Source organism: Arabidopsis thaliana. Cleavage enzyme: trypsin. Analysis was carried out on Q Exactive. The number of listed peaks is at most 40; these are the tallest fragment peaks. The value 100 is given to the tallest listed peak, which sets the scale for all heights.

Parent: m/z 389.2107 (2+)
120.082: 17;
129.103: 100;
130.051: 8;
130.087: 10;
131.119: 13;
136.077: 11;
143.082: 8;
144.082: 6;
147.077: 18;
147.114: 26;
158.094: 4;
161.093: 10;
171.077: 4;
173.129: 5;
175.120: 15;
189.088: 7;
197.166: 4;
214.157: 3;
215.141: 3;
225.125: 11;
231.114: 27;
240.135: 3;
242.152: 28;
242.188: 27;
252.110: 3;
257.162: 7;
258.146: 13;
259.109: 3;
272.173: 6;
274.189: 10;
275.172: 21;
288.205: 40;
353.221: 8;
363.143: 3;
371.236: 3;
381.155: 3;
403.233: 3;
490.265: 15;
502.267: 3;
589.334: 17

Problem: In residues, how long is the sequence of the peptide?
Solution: Its length is 7 residues.

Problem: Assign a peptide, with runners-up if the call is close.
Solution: STVSDLR
Reliability: 99%

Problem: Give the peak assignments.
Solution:
| m/z | ion |
|---|---|
| 158.094 | y1-NH3 |
| 161.093 | a2 |
| 171.077 | b2-H2O |
| 175.120 | y1 |
| 189.088 | b2 |
| 288.205 | y2 |
| 403.233 | y3 |
| 490.265 | y4 |
| 589.334 | y5 |